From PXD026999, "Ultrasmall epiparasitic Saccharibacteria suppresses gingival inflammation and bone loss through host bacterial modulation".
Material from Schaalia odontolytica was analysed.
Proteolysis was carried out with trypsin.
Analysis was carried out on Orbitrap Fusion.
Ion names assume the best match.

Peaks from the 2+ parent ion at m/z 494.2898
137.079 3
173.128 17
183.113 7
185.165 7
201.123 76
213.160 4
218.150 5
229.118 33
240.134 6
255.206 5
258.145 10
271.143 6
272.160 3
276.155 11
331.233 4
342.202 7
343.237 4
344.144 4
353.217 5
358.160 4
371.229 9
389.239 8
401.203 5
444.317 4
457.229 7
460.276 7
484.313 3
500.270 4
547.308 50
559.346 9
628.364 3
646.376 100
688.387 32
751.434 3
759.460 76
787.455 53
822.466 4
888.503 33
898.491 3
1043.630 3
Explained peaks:
| m/z | ion |
|---|---|
| 218.150 | y2 |
| 331.233 | y3 |
| 444.317 | y4 |
| 559.346 | y5 |
| 688.387 | y6 |
| 787.455 | y7 |
| 888.503 | y8 |
| 201.123 | b2 |
| 183.113 | b2-18 |
| 173.128 | a2 |
| 342.202 | internal DLI |
| 344.144 | internal VED |
| 358.160 | internal EDL |
| 457.229 | internal VEDL |
Possible sequences:
1. VTVEDLIAK (prob. 0.99)
PTMs: none
Theoretical neutral mass: 986.5648 Da
Error: +0.2 ppm
Intensity explained: 41%
Bonds covered: 7 of 8
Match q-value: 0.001
Species: Schaalia odontolytica
Observed mass: 986.565 Da